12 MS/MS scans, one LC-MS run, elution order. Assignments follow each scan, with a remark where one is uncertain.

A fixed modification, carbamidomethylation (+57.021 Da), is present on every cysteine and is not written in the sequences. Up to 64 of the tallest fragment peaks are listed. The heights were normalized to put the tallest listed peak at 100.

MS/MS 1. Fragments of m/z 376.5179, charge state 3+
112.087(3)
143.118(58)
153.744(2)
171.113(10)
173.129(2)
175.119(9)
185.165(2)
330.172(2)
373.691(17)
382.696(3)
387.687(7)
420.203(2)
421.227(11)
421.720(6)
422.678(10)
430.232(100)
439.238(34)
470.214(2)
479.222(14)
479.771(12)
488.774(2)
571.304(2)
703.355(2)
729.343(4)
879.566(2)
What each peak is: 175.119 [y1 +R], 420.203 [y3 +MN], 422.678 [y6(2+) +SRT[+79.9663]], 479.222 [y7(2+) +I], 171.113 [b2 +AV], 330.172 [y5-98(2+)], 373.691 [y6-98(2+)], 430.232 [y7-98(2+)], 470.214 [y7-18(2+)], 479.771 [y8-98(2+)], 143.118 [a2], 112.087 [imm. R-17]
ID: AVISRT[+79.9663]MNR
Estimated confidence: 0.70
Other contenders: AVIS[+79.9663]RTMNR [0.25]
These differ only in where the modification sits.

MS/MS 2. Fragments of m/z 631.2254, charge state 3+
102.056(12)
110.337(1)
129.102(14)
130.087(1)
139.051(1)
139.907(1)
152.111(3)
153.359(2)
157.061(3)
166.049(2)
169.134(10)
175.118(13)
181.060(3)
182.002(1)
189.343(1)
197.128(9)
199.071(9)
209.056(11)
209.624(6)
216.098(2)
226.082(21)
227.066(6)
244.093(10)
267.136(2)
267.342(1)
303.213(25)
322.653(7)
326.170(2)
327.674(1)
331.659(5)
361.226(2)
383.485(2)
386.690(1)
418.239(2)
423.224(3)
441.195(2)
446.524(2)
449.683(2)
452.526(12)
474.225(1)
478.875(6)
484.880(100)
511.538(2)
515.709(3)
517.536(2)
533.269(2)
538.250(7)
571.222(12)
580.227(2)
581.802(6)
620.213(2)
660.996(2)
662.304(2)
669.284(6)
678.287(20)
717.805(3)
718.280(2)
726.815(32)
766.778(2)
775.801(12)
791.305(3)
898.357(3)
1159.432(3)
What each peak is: 175.118 [y1 +R], 303.213 [y2 +K], 152.111 [y2(2+)], 418.239 [y3 +D], 209.624 [y3(2+)], 533.269 [y4 +D], 267.136 [y4(2+)], 662.304 [y5 +E], 331.659 [y5(2+)], 244.093 [b2 +EN], 322.653 [y5-18(2+)], 775.801 [y13-98(2+)], 226.082 [b2-18], 227.066 [b2-17], 102.056 [a1], 216.098 [a2], 326.170 [int. PVE], 423.224 [int. PPVE], 441.195 [int. PVED], 538.250 [int. PPVED]
ID: ENPPVEDS[+79.9663]S[+79.9663]DEDDKR
Estimated confidence: 0.90
Other contenders: none

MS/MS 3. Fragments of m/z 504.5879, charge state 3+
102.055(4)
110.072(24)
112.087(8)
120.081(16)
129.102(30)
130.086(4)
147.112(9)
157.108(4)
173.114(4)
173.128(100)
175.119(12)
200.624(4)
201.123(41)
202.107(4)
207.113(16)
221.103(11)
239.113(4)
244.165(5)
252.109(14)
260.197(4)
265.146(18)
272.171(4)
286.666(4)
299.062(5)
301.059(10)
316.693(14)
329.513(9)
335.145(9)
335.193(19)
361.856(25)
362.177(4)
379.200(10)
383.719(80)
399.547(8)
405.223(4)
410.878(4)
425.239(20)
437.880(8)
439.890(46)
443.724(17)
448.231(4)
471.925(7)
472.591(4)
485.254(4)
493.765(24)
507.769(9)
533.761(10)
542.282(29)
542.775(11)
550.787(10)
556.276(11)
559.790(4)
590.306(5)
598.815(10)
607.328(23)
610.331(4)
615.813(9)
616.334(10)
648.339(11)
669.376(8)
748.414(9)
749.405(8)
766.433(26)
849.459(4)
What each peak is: 175.119 [y1 +R], 272.171 [y2 +P], 286.666 [y5(2+) +SGR], 669.376 [y6 +P], 335.193 [y6(2+)], 766.433 [y7 +P], 383.719 [y7(2+)], 437.880 [y11(3+)], 201.123 [b2 +SL], 157.108 [y1-18], 748.414 [y7-18], 749.405 [y7-17], 425.239 [y8-98(2+)], 550.787 [y10-98(2+)], 607.328 [y11-98(2+)], 173.128 [a2], 471.925 [precursor-98(3+)], 252.109 [int. NH], 110.072 [imm. H], 112.087 [imm. R-17]
ID: SLLNHT[+79.9663]PPSGRPR
Estimated confidence: 0.99
Other contenders: none

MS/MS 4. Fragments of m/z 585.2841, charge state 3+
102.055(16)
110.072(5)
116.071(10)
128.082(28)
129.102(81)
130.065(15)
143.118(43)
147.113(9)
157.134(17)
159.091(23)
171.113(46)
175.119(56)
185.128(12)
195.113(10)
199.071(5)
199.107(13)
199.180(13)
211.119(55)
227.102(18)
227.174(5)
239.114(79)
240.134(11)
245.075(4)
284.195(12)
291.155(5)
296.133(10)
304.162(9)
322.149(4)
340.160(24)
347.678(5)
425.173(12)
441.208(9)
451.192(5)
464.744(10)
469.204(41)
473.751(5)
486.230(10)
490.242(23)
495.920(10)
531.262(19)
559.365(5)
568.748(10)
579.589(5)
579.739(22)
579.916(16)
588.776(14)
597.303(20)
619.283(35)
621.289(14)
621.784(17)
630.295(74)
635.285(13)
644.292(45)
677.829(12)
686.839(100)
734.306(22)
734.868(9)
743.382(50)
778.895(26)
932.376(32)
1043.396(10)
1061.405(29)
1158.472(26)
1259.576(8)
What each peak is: 147.113 [y1 +K], 559.365 [y4 +QKR], 473.751 [y7(2+) +EEE], 531.262 [y8(2+) +D], 588.776 [y9(2+) +D], 171.113 [b2 +VA], 284.195 [b3 +I], 129.102 [y1-18], 464.744 [y7-18(2+)], 1259.576 [y10-98], 630.295 [y10-98(2+)], 686.839 [y11-98(2+)], 743.382 [y12-98(2+)], 778.895 [y13-98(2+)], 143.118 [a2], 102.055 [imm. E]
ID: VAILT[+79.9663]DDEEEQKRK
Estimated confidence: 0.99
Other contenders: none

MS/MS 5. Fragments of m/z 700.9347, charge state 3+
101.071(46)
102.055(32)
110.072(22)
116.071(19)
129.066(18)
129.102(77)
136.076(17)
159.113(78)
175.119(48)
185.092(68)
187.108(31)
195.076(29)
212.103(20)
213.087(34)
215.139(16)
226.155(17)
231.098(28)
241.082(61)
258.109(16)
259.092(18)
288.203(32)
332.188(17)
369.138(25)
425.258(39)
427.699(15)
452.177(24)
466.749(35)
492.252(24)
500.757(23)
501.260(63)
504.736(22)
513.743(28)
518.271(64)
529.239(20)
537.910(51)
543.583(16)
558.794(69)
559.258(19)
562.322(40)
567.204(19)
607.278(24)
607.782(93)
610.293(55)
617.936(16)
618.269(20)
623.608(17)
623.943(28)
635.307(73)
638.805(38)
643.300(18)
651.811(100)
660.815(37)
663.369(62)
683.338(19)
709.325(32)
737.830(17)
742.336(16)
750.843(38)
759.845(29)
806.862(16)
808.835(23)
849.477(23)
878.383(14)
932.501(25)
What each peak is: 175.119 [y1 +R], 288.203 [y2 +I], 425.258 [y3 +H], 562.322 [y4 +H], 663.369 [y5 +T], 332.188 [y5(2+)], 849.477 [y7 +SV], 518.271 [y9(2+) +GE], 259.092 [b2 +EE], 610.293 [y11-98(2+)], 660.815 [y12-98(2+)], 808.835 [y14-98(2+)], 241.082 [b2-18], 369.138 [b3-18], 102.055 [a1], 231.098 [a2], 101.071 [imm. Q], 110.072 [imm. H]
ID: EEQT[+79.9663]DTS[+79.9663]DGESVTHHIR
Estimated confidence: 0.90
Other contenders: none

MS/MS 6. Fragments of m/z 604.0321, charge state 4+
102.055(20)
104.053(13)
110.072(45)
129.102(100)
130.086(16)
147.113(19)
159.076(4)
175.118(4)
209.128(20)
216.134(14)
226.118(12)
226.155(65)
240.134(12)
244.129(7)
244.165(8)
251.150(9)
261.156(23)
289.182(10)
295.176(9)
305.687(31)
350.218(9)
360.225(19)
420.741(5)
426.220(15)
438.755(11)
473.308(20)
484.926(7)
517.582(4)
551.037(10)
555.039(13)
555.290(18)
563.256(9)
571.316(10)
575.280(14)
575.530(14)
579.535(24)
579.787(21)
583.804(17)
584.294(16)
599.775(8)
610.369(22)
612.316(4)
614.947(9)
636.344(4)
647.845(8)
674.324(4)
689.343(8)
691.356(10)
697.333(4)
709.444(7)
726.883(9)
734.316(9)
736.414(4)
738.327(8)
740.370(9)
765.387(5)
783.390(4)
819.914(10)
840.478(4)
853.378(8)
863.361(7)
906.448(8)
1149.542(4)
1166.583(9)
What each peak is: 147.113 [y1 +K], 261.156 [y2 +N], 360.225 [y3 +V], 473.308 [y4 +L], 610.369 [y5 +H], 305.687 [y5(2+)], 709.444 [y6 +V], 840.478 [y7 +M], 420.741 [y7(2+)], 517.582 [y13(3+)], 674.324 [y18(3+)], 226.155 [b2 +KP], 563.256 [b5 +S[+79.9663]GL], 734.316 [b7 +NG], 863.361 [b8 +E], 1149.542 [b11 +ASK], 129.102 [y1-18], 130.086 [y1-17], 244.129 [y2-17], 1166.583 [y10-98], 583.804 [y10-98(2+)], 647.845 [y11-98(2+)], 726.883 [y13-98(2+)], 819.914 [y15-98(2+)], 209.128 [b2-17], 295.176 [b3-98], 636.344 [b7-98], 765.387 [b8-98], 738.327 [b14-98(2+)], 853.378 [b16-98(2+)], 579.535 [precursor-98(4+)], 599.775 [precursor-17(4+)], 159.076 [int. AS], 216.134 [int. SK], 251.150 [int. HL], 350.218 [int. VHL], 102.055 [imm. E], 104.053 [imm. M], 110.072 [imm. H], 579.787 [precursor-98(4+) 13C]
ID: KPS[+79.9663]GLNGEASKS[+79.9663]QEMVHLVNK
Estimated confidence: 0.98
Other contenders: none

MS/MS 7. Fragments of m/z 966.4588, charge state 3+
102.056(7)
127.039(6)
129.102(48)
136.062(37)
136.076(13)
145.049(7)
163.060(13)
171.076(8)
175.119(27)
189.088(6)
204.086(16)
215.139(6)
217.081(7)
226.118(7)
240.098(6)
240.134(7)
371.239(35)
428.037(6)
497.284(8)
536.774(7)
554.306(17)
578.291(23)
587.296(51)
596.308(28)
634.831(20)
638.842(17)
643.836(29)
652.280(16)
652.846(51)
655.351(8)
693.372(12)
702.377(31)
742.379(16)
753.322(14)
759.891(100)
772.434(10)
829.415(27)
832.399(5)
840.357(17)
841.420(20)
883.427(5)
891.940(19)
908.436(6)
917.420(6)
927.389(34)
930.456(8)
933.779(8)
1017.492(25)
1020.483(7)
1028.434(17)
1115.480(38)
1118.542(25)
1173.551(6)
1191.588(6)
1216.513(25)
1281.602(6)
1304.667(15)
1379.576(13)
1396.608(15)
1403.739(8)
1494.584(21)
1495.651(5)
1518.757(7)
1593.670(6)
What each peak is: 175.119 [y1 +R], 371.239 [y3 +PV], 652.280 [y6 +GGS[+79.9663]], 753.322 [y7 +T], 840.357 [y8 +S], 927.389 [y9 +S], 1028.434 [y10 +T], 1115.480 [y11 +S], 1216.513 [y12 +T], 1379.576 [y13 +Y], 1494.584 [y14 +D], 1593.670 [y15 +V], 772.434 [b7], 1191.588 [b12], 596.308 [b12(2+)], 1304.667 [b13 +L], 652.846 [b13(2+)], 1403.739 [b14 +V], 702.377 [b14(2+)], 1518.757 [b15 +D], 759.891 [b15(2+)], 841.420 [b16(2+) +Y], 891.940 [b17(2+) +T], 497.284 [y5-98], 554.306 [y6-98], 655.351 [y7-98], 742.379 [y8-98], 829.415 [y9-98], 930.456 [y10-98], 1017.492 [y11-98], 1118.542 [y12-98], 1281.602 [y13-98], 1396.608 [y14-98], 536.774 [b11-18(2+)], 587.296 [b12-18(2+)], 643.836 [b13-18(2+)], 693.372 [b14-18(2+)], 883.427 [b17-17(2+)], 1020.483 [b20-18(2+)], 933.779 [precursor-98(3+)], 171.076 [int. ST-18], 189.088 [int. ST], 215.139 [int. TL], 102.056 [imm. E], 136.076 [imm. Y]
ID: RKVTGTEGSSSTLVDYTSTSSTGGS[+79.9663]PVR
Estimated confidence: 0.98
Other contenders: none

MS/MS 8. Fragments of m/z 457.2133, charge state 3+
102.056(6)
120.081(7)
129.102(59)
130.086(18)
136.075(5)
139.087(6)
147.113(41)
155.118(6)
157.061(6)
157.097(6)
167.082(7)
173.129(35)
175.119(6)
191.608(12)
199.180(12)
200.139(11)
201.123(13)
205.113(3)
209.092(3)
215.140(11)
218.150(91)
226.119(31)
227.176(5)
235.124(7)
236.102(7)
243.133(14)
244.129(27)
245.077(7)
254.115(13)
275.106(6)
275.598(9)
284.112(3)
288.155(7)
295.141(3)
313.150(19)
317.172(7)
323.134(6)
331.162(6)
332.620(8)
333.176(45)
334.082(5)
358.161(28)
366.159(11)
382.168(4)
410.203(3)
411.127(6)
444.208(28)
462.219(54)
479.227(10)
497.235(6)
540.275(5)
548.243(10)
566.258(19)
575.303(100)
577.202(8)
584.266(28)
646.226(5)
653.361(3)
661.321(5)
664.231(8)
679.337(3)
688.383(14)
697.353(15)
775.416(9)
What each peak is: 147.113 [y1 +K], 218.150 [y2 +A], 333.176 [y3 +D], 462.219 [y4 +E], 575.303 [y5 +L], 288.155 [y5(2+)], 688.383 [y6 +L], 775.416 [y7 +S], 244.129 [b2 +DK], 411.127 [b3 +S[+79.9663]], 129.102 [y1-18], 130.086 [y1-17], 200.139 [y2-18], 201.123 [y2-17], 444.208 [y4-18], 226.119 [b2-18], 313.150 [b3-98], 410.203 [b4-98], 497.235 [b5-98], 577.202 [b5-18], 584.266 [b6-98], 664.231 [b6-18], 332.620 [b6-18(2+)], 697.353 [b7-98], 199.180 [int. LL-28], 215.140 [int. LE-28], 227.176 [int. LL], 243.133 [int. LE], 245.077 [int. ED], 358.161 [int. LED], 102.056 [imm. E]
ID: DKS[+79.9663]PSSLLEDAK
Estimated confidence: 0.95
Other contenders: none

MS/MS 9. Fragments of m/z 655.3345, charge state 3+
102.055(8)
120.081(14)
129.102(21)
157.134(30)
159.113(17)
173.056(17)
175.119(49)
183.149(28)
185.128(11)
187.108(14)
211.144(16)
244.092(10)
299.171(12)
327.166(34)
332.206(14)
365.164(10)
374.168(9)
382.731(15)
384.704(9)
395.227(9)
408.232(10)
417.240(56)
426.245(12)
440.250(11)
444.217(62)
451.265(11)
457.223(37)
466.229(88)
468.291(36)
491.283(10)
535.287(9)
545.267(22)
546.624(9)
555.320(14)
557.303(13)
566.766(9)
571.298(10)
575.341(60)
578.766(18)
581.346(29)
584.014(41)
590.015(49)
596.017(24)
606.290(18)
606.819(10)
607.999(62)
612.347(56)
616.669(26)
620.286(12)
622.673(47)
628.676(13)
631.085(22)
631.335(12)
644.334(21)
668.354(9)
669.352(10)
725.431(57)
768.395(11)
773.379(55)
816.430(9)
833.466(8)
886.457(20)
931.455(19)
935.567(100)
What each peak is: 175.119 [y1 +R], 468.291 [y4 +PPV], 555.320 [y5 +S], 612.347 [y6 +G], 725.431 [y7 +I], 935.567 [y9 +PI], 185.128 [b2 +AL], 620.286 [b10(2+)], 451.265 [y4-17], 332.206 [b6-98(2+)], 382.731 [b7-98(2+)], 931.455 [b8-98], 466.229 [b8-98(2+)], 571.298 [b10-98(2+)], 157.134 [a2], 622.673 [precursor-98(3+)]
ID: ALPRRS[+79.9663]TS[+79.9663]PIIGSPPVR
Estimated confidence: 0.90
Other contenders: ALPRRST[+79.9663]S[+79.9663]PIIGSPPVR [0.05]
These differ only in where the modification sits.

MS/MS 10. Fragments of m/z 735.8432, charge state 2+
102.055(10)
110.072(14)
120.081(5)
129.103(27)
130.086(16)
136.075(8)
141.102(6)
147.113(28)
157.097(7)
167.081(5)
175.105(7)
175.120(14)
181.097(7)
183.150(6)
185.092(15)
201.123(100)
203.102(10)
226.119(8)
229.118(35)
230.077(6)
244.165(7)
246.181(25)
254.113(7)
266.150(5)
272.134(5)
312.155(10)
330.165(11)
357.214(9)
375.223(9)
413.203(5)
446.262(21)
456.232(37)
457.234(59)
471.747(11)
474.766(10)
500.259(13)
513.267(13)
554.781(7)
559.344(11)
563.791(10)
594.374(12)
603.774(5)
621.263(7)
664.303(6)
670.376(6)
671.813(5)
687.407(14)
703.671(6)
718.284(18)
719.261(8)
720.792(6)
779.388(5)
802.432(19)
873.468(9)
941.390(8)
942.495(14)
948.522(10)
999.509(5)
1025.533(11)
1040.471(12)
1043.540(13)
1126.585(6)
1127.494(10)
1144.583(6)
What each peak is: 147.113 [y1 +K], 246.181 [y2 +V], 375.223 [y3 +E], 446.262 [y4 +A], 559.344 [y5 +I], 687.407 [y6 +Q], 802.432 [y7 +D], 873.468 [y8 +A], 1040.471 [y9 +S[+79.9663]], 229.118 [b2 +DI], 330.165 [b3 +T], 129.103 [y1-18], 130.086 [y1-17], 357.214 [y3-18], 670.376 [y6-17], 942.495 [y9-98], 471.747 [y9-98(2+)], 1043.540 [y10-98], 1144.583 [y11-98], 312.155 [b3-18], 413.203 [b4-18], 201.123 [a2], 185.092 [int. TT-18], 203.102 [int. TT], 102.055 [imm. E]
ID: DITTS[+79.9663]ADQIAEVK
Estimated confidence: 0.99
Other contenders: none

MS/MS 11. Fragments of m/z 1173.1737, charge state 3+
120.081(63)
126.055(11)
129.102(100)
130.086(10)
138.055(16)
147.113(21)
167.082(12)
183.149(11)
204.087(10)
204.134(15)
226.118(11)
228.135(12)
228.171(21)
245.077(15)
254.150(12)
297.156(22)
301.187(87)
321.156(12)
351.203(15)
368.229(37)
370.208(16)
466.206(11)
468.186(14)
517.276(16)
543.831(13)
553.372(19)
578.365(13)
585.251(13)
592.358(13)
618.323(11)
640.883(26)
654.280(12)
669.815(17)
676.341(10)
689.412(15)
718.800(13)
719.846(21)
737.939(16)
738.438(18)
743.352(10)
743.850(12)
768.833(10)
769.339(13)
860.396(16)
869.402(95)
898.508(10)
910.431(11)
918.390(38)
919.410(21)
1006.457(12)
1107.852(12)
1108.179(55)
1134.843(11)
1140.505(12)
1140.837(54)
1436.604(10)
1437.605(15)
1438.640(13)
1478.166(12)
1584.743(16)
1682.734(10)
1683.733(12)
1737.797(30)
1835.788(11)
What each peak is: 147.113 [y1 +K], 204.134 [y2 +G], 301.187 [y3 +P], 468.186 [y4 +S[+79.9663]], 768.833 [y13(2+)], 1835.788 [y16 +PSD], 918.390 [y16(2+)], 228.171 [b2 +VK], 466.206 [b4 +AS[+79.9663]], 676.341 [b6 +PI], 1006.457 [b9 +TND], 654.280 [b12(2+) +GED], 1436.604 [b13 +E], 718.800 [b13(2+)], 1682.734 [b15 +FV], 129.102 [y1-18], 130.086 [y1-17], 370.208 [y4-98], 517.276 [y5-98], 618.323 [y6-98], 910.431 [y8-98], 719.846 [y13-98(2+)], 1737.797 [y16-98], 869.402 [y16-98(2+)], 368.229 [b4-98], 578.365 [b6-98], 669.815 [b13-98(2+)], 743.352 [b14-98(2+)], 1584.743 [b15-98], 1140.505 [precursor-98(3+)], 245.077 [int. ED], 585.251 [int. PSDGLD], 120.081 [imm. F], 743.850 [b14-98(2+) 13C], 769.339 [y13(2+) 13C], 1437.605 [b13 13C], 1683.733 [b15 13C]
ID: VKAS[+79.9663]PITNDGEDEFVPSDGLDKDEYTFS[+79.9663]PGK
Estimated confidence: 0.99
Other contenders: none

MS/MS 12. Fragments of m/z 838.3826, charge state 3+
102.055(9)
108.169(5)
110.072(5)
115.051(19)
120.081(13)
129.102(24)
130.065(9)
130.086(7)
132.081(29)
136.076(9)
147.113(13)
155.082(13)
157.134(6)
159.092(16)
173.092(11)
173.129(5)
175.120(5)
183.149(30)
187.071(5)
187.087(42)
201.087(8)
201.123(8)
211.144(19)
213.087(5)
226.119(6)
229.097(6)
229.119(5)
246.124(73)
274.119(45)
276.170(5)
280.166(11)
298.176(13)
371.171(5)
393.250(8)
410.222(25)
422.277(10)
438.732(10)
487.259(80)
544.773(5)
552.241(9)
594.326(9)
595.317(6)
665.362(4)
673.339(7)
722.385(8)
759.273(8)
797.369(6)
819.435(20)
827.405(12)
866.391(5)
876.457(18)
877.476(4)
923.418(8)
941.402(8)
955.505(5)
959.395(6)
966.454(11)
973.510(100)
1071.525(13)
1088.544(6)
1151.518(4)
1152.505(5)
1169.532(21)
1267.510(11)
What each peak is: 147.113 [y1 +K], 422.277 [y3 +FK], 594.326 [y5 +GD], 665.362 [y6 +A], 722.385 [y7 +G], 819.435 [y8 +P], 410.222 [y8(2+)], 876.457 [y9 +G], 438.732 [y9(2+)], 973.510 [y10 +P], 487.259 [y10(2+)], 1088.544 [y11 +D], 544.773 [y11(2+)], 673.339 [y14(2+) +SGL], 274.119 [b2 +SW], 371.171 [b3 +P], 129.102 [y1-18], 130.086 [y1-17], 955.505 [y10-18], 866.391 [y18-98(2+)], 966.454 [y20-98(2+)], 246.124 [a2], 155.082 [int. PG], 173.129 [int. LS-28], 183.149 [int. PL-28], 201.123 [int. LS], 211.144 [int. PL], 213.087 [int. DP], 226.119 [int. PGA], 229.119 [int. LD], 276.170 [int. FK], 280.166 [int. PLS-18], 298.176 [int. PLS], 120.081 [imm. F], 159.092 [imm. W]
ID: SWPLSIS[+79.9663]DSDSGLDPGPGAGDFKK
Estimated confidence: 0.55
Other contenders: SWPLSISDS[+79.9663]DSGLDPGPGAGDFKK [0.30]; SWPLS[+79.9663]ISDSDSGLDPGPGAGDFKK [0.10]
These differ only in where the modification sits.

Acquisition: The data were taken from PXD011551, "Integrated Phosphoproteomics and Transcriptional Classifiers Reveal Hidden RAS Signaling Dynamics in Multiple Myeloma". The sample comes from Homo sapiens. Recorded for this sample: health: multiple myeloma; strain: MM.1S; extract: phosphopeptide enrichment (Fe3+-IMAC). The protease here was trypsin. Run on Q Exactive Plus, fragmented with HCD.